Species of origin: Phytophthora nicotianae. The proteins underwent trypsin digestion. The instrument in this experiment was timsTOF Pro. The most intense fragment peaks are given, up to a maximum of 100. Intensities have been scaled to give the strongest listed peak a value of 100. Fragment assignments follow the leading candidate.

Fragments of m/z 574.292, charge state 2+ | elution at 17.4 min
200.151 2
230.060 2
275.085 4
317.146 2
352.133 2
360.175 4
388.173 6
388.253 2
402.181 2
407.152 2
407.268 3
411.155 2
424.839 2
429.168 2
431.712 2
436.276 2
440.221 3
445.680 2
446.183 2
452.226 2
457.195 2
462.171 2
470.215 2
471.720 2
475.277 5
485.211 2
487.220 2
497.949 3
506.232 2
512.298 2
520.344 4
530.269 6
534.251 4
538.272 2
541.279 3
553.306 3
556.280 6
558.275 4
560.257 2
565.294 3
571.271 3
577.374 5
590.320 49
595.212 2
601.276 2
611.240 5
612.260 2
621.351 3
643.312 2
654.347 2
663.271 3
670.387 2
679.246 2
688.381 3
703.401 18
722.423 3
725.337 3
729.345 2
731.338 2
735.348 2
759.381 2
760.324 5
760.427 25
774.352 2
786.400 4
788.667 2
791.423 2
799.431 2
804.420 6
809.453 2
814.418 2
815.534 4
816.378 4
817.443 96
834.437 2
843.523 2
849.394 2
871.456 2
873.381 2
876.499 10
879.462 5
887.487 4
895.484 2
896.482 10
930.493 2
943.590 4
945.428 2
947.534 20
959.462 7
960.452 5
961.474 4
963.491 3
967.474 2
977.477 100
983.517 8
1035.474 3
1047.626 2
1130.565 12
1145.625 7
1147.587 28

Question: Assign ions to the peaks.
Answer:
977.477: y10
817.443: y9
590.320: y6
1147.587: precursor
760.427: y8
703.401: y7
959.462: y10-H2O
760.324: b8
960.452: y10-NH3
558.275: b6
565.294: precursor-H2O^2
799.431: y9-H2O
388.253: y4

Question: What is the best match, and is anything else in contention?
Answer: GLC[+57.0215]GGIN[+0.9840]SGIAK
Estimated probability: 95%